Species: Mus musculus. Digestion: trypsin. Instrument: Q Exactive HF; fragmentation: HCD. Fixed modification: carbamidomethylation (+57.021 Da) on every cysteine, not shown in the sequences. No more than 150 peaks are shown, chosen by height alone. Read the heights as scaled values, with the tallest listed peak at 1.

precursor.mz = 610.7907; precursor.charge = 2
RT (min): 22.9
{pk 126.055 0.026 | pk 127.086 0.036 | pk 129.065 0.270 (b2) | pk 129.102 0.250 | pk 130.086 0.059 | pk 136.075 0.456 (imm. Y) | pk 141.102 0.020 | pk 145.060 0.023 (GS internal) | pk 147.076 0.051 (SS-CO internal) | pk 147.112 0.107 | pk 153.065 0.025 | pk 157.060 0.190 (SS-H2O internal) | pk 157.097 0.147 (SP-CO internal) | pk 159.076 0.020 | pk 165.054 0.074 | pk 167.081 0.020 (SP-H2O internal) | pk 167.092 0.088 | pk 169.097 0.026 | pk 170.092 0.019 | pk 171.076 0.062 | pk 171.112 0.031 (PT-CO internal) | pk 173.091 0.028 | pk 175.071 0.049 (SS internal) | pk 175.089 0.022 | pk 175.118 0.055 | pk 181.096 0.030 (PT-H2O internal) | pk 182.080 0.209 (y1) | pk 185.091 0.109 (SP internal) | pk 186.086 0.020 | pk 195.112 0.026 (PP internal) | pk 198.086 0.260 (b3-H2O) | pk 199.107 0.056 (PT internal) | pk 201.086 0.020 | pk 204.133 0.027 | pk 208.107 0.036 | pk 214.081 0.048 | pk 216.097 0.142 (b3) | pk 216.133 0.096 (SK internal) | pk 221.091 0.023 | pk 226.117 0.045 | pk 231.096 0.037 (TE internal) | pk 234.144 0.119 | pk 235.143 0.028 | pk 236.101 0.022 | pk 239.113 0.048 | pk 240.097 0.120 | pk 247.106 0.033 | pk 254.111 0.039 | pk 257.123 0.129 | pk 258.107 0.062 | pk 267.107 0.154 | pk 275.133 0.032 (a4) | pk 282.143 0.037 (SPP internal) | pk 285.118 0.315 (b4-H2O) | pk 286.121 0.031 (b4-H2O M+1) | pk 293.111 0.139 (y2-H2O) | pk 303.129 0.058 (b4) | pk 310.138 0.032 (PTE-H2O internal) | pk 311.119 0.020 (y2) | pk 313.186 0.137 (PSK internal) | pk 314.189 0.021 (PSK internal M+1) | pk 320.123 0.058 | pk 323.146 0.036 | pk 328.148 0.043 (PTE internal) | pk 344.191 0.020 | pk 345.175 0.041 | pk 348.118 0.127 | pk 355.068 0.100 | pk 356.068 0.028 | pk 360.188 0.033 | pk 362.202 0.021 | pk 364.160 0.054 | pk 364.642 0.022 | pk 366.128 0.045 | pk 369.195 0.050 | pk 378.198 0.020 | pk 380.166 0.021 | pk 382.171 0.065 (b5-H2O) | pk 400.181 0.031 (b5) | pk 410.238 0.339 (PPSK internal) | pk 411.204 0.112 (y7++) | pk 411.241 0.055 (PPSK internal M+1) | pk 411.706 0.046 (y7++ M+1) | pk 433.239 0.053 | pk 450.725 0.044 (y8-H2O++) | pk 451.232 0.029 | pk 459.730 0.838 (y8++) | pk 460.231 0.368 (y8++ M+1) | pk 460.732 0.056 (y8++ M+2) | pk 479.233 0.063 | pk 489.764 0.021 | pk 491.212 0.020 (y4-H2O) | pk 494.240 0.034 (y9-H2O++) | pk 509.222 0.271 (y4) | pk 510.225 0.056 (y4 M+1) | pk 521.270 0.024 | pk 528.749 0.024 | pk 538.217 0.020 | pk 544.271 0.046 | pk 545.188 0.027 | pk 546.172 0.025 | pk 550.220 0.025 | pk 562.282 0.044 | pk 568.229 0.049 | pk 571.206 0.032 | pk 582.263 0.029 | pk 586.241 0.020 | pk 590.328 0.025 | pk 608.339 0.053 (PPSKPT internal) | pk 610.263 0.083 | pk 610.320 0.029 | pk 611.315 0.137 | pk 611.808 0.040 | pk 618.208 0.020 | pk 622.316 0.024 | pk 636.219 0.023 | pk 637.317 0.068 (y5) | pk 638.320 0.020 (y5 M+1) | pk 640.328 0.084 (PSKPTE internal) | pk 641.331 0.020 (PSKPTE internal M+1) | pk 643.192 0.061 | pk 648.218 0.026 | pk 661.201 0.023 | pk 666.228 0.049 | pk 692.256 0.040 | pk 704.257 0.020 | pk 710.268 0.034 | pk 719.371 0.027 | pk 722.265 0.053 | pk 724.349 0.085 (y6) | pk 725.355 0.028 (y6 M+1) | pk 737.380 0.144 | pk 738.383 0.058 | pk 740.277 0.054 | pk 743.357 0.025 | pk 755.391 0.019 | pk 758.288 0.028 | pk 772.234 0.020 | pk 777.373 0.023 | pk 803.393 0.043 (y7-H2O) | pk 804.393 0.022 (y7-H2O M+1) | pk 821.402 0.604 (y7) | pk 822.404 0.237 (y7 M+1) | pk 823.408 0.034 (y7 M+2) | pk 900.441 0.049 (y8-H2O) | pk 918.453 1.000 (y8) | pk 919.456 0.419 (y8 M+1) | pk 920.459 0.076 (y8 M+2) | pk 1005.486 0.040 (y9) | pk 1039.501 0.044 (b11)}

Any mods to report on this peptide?
No.

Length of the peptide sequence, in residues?
It has 12 residues.

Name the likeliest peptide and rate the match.
AGSSPPSKPTEY
Confidence: 99%

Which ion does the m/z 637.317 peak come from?
The signal at m/z 637.317 is annotated y5: the last 5 residues (KPTEY), charge 1+.

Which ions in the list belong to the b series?
b2, b3, b4, b5 and b11.

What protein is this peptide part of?
Titin (Ttn, A2ASS6), residues 20961 to 20972.